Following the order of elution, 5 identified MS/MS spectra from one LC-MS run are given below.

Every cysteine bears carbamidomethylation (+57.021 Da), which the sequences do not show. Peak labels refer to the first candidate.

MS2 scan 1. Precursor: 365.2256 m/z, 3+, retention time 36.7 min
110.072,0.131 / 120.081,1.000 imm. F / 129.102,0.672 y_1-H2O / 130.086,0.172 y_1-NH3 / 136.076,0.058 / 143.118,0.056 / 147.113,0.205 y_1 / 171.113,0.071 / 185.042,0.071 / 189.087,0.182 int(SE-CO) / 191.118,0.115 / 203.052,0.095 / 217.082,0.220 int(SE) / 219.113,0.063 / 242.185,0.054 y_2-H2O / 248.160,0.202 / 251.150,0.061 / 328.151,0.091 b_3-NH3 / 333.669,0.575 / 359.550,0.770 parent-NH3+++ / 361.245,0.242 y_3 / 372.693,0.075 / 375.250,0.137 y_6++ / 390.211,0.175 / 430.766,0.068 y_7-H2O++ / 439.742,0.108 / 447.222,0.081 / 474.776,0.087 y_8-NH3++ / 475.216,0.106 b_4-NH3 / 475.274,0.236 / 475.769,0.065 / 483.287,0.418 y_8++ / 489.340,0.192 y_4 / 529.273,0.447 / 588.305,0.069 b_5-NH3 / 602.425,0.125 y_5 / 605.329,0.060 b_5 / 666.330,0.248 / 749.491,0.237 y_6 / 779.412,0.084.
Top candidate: KSEFLKTLK
Confidence: very high, 99%
Chemical formula: C51H88N12O14
Precursor mass error: +0.6 ppm

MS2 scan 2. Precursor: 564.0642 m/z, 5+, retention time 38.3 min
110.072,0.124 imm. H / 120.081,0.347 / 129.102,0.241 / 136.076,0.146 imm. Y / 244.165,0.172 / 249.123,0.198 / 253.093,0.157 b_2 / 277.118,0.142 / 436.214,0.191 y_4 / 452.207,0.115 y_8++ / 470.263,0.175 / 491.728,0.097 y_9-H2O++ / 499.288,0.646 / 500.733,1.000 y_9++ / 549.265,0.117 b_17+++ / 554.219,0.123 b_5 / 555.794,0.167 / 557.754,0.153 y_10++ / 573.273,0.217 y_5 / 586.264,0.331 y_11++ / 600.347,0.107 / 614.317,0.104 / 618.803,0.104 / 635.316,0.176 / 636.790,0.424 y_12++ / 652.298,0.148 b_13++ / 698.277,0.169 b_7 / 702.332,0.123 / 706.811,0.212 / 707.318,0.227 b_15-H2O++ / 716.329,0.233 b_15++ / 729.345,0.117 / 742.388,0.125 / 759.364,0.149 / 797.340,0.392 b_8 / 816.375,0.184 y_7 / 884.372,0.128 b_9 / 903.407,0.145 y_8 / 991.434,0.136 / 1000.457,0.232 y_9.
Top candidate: HDSVDSGVSKGAYAGITGNPSGWHSSSR
Confidence: very high, 99%
Chemical formula: C118H178N38O43
Precursor mass error: -2.3 ppm

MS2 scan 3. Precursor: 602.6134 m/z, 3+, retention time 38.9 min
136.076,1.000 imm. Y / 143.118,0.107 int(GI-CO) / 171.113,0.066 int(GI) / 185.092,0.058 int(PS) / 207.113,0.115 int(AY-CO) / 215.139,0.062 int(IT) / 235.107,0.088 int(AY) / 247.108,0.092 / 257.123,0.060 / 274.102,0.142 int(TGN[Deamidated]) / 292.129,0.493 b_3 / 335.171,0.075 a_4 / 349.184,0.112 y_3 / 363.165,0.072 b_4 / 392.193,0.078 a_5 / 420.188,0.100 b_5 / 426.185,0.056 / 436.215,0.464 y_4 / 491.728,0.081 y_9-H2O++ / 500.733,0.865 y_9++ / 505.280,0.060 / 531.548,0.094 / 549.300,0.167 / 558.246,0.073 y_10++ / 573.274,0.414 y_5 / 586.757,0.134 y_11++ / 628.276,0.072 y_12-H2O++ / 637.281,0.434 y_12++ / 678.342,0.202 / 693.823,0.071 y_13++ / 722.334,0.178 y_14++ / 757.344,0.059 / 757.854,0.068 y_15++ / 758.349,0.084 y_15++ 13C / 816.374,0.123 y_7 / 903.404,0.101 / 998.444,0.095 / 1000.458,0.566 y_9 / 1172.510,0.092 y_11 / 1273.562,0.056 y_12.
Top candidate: GAYAGITGN[Deamidated]PSGWHSSSR
Confidence: very high, 99%
Chemical formula: C77H112N24O27
Precursor mass error: +3.0 ppm

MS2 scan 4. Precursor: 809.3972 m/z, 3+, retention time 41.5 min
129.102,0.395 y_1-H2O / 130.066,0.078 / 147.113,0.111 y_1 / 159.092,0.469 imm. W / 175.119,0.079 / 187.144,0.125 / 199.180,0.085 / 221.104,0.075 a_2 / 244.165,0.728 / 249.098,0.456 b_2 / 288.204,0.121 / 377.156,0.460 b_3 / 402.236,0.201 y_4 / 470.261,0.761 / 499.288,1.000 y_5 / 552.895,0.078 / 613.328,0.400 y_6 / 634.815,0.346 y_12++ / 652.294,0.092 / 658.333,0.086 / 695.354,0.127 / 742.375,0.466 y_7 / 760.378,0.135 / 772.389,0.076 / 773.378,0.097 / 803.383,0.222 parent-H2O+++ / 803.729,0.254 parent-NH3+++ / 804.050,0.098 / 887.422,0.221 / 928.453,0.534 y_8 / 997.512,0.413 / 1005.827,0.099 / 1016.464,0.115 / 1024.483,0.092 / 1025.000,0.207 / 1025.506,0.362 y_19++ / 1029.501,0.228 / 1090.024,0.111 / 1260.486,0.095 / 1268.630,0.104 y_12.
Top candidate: [Gln->pyro-Glu]-QHQPCRPIGTPSGVWENPPSAK
Confidence: high, 90%
Chemical formula: C106H160N32O32S
Precursor mass error: +4.1 ppm

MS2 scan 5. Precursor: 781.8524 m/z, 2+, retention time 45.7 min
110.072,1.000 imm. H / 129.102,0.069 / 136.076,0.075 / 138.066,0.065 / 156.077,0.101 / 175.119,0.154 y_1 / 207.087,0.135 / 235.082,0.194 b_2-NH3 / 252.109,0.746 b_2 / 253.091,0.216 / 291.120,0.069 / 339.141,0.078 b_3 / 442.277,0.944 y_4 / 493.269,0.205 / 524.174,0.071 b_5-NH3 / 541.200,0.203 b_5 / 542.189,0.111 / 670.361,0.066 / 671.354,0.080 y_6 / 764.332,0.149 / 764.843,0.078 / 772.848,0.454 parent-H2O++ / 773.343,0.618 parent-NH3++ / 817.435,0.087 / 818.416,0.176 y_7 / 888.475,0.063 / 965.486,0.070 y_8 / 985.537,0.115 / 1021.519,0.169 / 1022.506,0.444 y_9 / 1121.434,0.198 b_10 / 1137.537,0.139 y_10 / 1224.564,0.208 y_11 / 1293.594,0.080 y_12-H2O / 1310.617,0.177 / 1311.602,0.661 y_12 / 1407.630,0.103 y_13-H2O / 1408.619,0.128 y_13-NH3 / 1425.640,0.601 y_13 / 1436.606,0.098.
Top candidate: HNSSDGFFNN[Deamidated]GPLR
Confidence: very high, 99%
Chemical formula: C67H95N21O23
Precursor mass error: -0.5 ppm

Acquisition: Organism of origin: Homo sapiens. The digesting enzyme was trypsin. Fragment ions were generated by HCD.